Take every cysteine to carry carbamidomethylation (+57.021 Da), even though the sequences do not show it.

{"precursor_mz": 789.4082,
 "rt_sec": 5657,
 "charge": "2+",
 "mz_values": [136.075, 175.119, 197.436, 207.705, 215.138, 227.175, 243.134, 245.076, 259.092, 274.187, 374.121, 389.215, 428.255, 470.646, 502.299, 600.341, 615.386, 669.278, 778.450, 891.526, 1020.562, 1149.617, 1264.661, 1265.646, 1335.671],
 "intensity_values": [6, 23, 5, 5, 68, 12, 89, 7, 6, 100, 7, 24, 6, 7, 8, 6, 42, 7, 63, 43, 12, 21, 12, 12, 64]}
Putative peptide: IEADEELYLIDVR
How sure: 0.99
Elemental formula: C70H112N16O25
Error: +2.1 ppm
Intensity explained: 94%
Protein's organism: Bacillus subtilis
Stretches of unproven order: I1-E2
Interpreted peaks: [(274.187, "y2"), (243.134, "b2"), (215.138, "a2"), (1335.671, "y11"), (778.450, "y6"), (891.526, "y7"), (615.386, "y5"), (389.215, "y3"), (175.119, "y1"), (1149.617, "y9"), (1020.562, "y8"), (1264.661, "y10"), (227.175, "int(LI)"), (502.299, "y4"), (669.278, "b6-H2O"), (374.121, "int(DEE)"), (245.076, "int(DE)"), (259.092, "int(EE)"), (136.075, "imm Y")]

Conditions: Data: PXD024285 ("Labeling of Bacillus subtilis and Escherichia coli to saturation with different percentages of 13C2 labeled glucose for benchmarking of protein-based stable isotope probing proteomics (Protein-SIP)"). Organisms in this study: Escherichia coli and Bacillus subtilis subsp. subtilis 6051-HGW. Experimental condition: strain: ATCC 6051; material: cells; medium: Bacillus minimal medium with glucose; treatment: glucose-2-13C labeling; dose: 0% 13C2 glucose (natural abundance). Proteolytic enzyme: trypsin. Setup: Q Exactive Plus, HCD.